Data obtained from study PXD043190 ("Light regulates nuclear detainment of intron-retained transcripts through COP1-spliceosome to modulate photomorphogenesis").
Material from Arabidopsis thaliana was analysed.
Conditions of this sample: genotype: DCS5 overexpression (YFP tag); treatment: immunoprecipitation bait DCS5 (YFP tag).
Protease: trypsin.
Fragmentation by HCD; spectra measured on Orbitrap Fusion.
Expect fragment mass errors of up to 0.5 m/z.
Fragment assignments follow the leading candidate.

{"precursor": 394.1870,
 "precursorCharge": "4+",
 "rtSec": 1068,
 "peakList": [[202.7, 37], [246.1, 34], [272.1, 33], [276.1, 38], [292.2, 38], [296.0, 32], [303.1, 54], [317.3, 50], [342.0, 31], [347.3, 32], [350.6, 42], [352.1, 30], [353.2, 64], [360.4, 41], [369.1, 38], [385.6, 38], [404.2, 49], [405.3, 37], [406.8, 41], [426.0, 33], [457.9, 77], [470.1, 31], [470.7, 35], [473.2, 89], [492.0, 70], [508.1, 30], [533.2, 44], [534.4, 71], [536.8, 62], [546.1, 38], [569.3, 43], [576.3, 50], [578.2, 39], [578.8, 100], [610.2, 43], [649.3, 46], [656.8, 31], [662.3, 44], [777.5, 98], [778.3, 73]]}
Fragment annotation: y2 303.1 | y3 404.2 | y4 533.2 | y5 662.3 | y6 777.5 | y7 2+ 457.9 | y8 2+ 508.1 | y9 2+ 536.8 | y10 2+ 610.2
Match: TPGVM[+15.9949]GTHDEETRK
Confidence in the match: very high, 98%
Runners-up: n/a
Mods: oxidation on M5
Elemental formula: C63H104N20O25S
Monoisotopic mass: 1572.7202 Da
Precursor mass error: -0.8 ppm
Cleavages seen: 9 of 13
Measured neutral mass: 1572.719 Da
Order taken from the database: T1-V4, R13-K14